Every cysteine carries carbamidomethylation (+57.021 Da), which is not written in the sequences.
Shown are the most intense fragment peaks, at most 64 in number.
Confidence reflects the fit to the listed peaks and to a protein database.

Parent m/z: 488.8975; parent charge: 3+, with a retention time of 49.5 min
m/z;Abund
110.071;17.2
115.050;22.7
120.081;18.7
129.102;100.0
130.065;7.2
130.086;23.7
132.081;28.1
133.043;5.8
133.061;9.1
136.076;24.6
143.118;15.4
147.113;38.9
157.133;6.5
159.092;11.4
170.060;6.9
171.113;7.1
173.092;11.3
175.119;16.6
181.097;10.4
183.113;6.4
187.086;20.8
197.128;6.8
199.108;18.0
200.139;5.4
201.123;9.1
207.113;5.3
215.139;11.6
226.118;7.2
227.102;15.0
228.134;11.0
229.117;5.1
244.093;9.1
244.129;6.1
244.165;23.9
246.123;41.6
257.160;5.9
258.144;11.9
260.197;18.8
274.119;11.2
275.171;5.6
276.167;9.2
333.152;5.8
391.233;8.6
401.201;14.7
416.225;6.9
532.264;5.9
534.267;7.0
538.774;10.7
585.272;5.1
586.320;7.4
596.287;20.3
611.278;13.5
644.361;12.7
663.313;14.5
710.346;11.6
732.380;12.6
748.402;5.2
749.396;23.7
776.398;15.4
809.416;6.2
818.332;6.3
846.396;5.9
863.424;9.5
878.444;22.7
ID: SWDGDKLECVQK (firm, 99%)
Elemental formula: C62H97N17O22S | Calculated monoisotopic mass: 1463.6715 Da | Precursor mass error: -0.6 ppm | Backbone bonds with an ion: 7 of 11 | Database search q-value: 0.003 | Observed mass: 1463.671 Da
What each peak is: 129.102 is y1-H2O, 130.086 is y1-NH3, 133.043 is imm(C(cam)), 147.113 is y1, 159.092 is imm(W), 246.123 is a2, 257.160 is y2-H2O, 258.144 is y2-NH3, 274.119 is b2, 275.171 is y2, 534.267 is y4, 538.774 is y9++, 596.287 is y10++, 663.313 is y5, 776.398 is y6

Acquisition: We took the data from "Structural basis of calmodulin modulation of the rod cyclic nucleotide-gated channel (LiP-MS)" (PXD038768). Species of origin: Bos taurus. Digestion: trypsin. Measured on Orbitrap Exploris 480 (HCD).